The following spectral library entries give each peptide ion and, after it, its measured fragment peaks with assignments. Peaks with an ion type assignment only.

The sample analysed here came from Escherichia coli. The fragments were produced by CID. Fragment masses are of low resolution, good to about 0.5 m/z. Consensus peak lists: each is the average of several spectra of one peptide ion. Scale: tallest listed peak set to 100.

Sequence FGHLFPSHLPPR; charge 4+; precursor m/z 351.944
120.1 9.1 F immonium, 175.1 5.0 y1
185.2 7.8 y3(2+), 241.8 4.6 y4(2+)
272.2 9.6 y2, 301.8 9.8 b5(2+)
310.4 11.2 y5(2+), 369.3 78.4 y3
370.3 15.0 y3 M+1, 402.4 100.0 y7(2+)
420.1 79.6 y11(3+), 453.4 20.8 b8-H2O(2+)
455.3 8.7 b4, 462.4 76.7 b8(2+)
482.3 9.4 y4, 518.9 5.9 b9(2+)
532.4 7.3 y9(2+)
ID confidence: near certain

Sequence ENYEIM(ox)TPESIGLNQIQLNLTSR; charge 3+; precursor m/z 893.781
518.2 17.7 b4-H2O, 590.3 46.0 y5
679.1 19.3 y12(2+), 703.4 45.7 y6
735.7 17.3 y13(2+), 796.3 25.5 b6
814.5 16.9 y7-NH3, 831.5 100.0 y7
832.5 30.7 y7 M+1, 859.4 23.8 b15-H2O(2+)
942.7 57.8 y17(2+), 944.5 42.8 y8
945.5 21.3 y8 M+1, 1016.2 51.5 y18(2+)
1045.6 43.1 b18(2+), 1063.5 26.2 y19-H2O(2+)
1072.7 67.3 y19(2+) or y9, 1123.3 15.6 b9
1159.3 54.0 b20(2+), 1186.5 28.6 y10
1187.6 21.2 y10 M+1, 1200.6 25.2 b21-H2O(2+)
1209.7 33.5 b21(2+)
ID confidence: near certain

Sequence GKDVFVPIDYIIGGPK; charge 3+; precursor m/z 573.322
301.1 9.3 y3 or b3, 358.2 18.1 y4
372.3 12.3 b7(2+), 374.2 6.0 y7(2+)
428.8 11.8 b8(2+), 431.8 5.2 y8(2+)
471.3 26.9 y5, 472.4 5.5 y5 M+1
486.3 7.2 b9(2+), 528.0 9.3 y10-H2O(2+)
536.9 100.0 y10(2+), 547.3 10.2 b5
584.3 6.8 y6, 615.3 5.9 b11-H2O(2+)
624.4 13.3 b11(2+), 646.3 64.7 b6
647.3 17.6 b6 M+1, 660.0 5.4 y12(2+)
681.1 10.3 b12(2+), 709.6 10.3 y13(2+) or b13(2+)
747.4 13.8 y7, 856.5 6.5 b8
862.3 24.2 y8, 971.4 4.8 b9
1072.6 4.7 y10
ID confidence: near certain

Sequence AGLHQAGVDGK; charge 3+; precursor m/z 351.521
186.1 10.2 y2-H2O, 204.1 20.3 y2
289.6 6.5 b6(2+), 406.5 13.0 y8(2+)
418.3 5.1 y4, 425.3 47.1 b9(2+)
462.8 73.8 y9(2+), 475.2 19.9 y5
476.3 8.3 y5 M+1, 489.2 42.6 b5-H2O
490.2 6.3 b5-H2O M+1, 491.4 100.0 y10(2+)
635.4 6.5 b7
ID confidence: near certain